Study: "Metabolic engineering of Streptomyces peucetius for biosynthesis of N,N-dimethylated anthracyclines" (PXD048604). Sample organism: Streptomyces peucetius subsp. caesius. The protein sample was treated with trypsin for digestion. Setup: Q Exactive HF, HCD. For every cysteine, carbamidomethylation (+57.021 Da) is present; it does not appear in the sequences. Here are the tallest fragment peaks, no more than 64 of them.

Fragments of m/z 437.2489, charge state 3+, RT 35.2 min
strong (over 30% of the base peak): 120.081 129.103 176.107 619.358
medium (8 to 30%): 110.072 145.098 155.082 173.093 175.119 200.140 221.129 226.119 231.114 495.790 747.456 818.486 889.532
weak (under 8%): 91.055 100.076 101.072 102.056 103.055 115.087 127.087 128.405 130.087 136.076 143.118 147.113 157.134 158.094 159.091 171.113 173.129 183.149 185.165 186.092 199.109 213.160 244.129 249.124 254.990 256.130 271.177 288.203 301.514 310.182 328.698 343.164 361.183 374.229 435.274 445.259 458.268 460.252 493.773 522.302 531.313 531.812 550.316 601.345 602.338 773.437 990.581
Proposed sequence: FTATAAKPSFIR
How sure: 0.99
Lower-ranked matches: none in contention
Mods: none
Chemical formula: C61H96N16O16
Monoisotopic mass: 1308.7190 Da
Precursor mass error: +4.5 ppm
Backbone bonds with an ion: 10 of 11
Measured neutral mass: 1308.725 Da
Order taken from the database: F1-T2
Peak identities: Imm-F (120.08), TA-CO internal (145.10), TA-H2O internal (155.08), y1-NH3 (158.09), TA internal (173.09), y1 (175.12), AK internal (200.14), a2 (221.13), ATA-H2O internal (226.12), b2-H2O (231.11), ATA internal (244.13), b2 (249.12), y2-NH3 (271.18), y2 (288.20), y5²⁺ (310.18), y6²⁺ (374.23), y3 (435.27), y8²⁺ (445.26), y9²⁺ (495.79), y4 (522.30), y10²⁺ (531.31), y10²⁺ iso1 (531.81), y5-H2O (601.35), y5-NH3 (602.34), y5 (619.36), y6 (747.46), y7 (818.49), y8 (889.53), y9 (990.58)